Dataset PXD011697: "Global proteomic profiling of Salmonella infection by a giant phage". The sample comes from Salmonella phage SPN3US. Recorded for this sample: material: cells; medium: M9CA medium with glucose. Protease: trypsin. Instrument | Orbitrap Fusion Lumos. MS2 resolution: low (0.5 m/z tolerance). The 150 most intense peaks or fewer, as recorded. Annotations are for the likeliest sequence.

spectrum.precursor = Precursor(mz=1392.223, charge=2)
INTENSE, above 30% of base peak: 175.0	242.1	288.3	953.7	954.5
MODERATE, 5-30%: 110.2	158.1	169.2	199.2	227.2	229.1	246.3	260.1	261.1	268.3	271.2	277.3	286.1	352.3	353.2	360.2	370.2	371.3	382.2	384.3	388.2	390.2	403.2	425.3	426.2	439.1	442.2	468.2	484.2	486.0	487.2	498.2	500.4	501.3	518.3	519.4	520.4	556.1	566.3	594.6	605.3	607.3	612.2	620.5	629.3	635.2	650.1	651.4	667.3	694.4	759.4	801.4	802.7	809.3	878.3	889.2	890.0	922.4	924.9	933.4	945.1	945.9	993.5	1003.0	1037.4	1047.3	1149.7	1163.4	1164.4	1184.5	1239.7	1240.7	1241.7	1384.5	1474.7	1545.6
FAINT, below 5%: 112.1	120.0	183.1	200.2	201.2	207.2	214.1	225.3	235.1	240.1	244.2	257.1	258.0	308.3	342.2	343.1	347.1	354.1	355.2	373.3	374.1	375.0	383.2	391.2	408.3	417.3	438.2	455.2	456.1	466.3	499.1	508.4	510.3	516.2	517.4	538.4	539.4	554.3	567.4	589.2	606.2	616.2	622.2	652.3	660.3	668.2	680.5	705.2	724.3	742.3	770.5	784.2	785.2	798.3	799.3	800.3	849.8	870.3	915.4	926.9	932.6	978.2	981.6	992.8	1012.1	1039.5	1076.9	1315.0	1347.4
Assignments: 120.0 imm. F | 175.0 y1+ | 199.2 a2+ | 227.2 b2+ | 246.3 y2+ | 425.3 y4-NH3+ | 442.2 y4+ | 487.2 b4+ | 605.3 y5+ | 606.2 y5+ M+1 | 622.2 a5+ | 801.4 y7+ | 878.3 b7+ | 889.2 y15++ | 915.4 y8-NH3+ | 953.7 y16++ | 1239.7 y11+
Ranking:
1. IIMEYLDERFPHPPLMPVYPVAR - near certain
Calculated monoisotopic mass: 2782.4339 Da
Bond coverage: 10 of 22
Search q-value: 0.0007
Observed mass: 2782.431 Da